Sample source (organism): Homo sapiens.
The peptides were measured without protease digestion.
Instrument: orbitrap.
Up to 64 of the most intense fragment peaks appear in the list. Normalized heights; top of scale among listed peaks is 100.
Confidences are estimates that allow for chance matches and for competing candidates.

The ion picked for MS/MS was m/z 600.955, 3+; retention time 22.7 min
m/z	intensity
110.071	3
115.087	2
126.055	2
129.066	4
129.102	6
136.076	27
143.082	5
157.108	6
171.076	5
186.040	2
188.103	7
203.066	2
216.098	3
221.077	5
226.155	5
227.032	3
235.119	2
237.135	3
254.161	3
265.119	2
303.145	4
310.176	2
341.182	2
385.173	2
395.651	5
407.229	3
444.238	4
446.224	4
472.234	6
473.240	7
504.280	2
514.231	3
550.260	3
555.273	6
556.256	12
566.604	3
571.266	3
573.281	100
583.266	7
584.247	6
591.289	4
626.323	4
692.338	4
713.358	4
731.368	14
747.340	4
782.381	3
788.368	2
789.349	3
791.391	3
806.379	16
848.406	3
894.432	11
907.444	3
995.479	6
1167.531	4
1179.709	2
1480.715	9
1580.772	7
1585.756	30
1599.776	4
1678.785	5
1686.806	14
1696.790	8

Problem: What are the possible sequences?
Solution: NTYRVGDTYERPKDS
Estimated probability: 99%
Next best: n/a

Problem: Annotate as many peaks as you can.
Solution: 136.08 is Imm-Y; 188.10 is a2; 203.07 is y2-H2O; 216.10 is b2; 221.08 is y2; 341.18 is PKD internal; 446.22 is y4; 550.26 is TYER internal; 713.36 is y6-H2O; 731.37 is y6; 782.38 is b13-NH3 2+; 788.37 is b7-H2O; 789.35 is b7-NH3; 806.38 is b7; 848.41 is b14 2+; 894.43 is y7; 995.48 is y8; 1167.53 is y10; 1580.77 is b13; 1585.76 is y13; 1678.79 is b14-NH3; 1686.81 is y14

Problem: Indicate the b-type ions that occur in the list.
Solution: b2, b7, b13 and b14.

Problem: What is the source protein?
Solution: Fibronectin (FN1, P02751), residues 104 to 118.

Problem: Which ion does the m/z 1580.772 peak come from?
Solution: Identity of m/z 1580.772: b13 - the first 13 residues (NTYRVGDTYERPK), charge 1+.

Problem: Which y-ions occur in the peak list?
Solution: y2, y4, y6, y7, y8, y10, y13 and y14.